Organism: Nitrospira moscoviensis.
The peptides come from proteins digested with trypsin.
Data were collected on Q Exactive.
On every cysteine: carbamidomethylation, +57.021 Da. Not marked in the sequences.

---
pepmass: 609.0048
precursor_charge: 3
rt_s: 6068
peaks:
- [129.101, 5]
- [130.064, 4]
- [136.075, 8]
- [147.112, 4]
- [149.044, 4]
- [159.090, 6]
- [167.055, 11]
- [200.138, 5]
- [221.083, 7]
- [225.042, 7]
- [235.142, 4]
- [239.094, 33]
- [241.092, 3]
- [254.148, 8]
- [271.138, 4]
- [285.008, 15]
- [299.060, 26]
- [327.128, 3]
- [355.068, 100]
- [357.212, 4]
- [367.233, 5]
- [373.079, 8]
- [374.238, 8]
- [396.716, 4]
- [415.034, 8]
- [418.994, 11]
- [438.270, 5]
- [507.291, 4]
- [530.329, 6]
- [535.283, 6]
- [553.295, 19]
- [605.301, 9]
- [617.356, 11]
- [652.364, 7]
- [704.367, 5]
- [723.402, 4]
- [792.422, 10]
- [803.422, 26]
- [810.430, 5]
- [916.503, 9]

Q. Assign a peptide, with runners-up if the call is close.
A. PGVLADVASVLGESGVNIK (almost certain, 99%)

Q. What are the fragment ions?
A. 129.10 is y1-18; 147.11 is y1; 254.15 is b3; 271.14 is internal-GVN; 357.21 is y3-17; 367.23 is b4; 374.24 is y3; 438.27 is b5; 530.33 is y5; 535.28 is b6-18; 553.30 is b6; 617.36 is y6; 652.36 is b7; 723.40 is b8; 792.42 is b9-18; 803.42 is y8; 810.43 is b9; 916.50 is y9

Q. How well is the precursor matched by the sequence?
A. The error is -3.7 ppm, given a calculated m/z of 609.0070.

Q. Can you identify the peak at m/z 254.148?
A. You are looking at b3 at m/z 254.148, which corresponds to the first 3 residues (PGV), charge 1+.

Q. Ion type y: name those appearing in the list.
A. y1, y3, y5, y6, y8 and y9.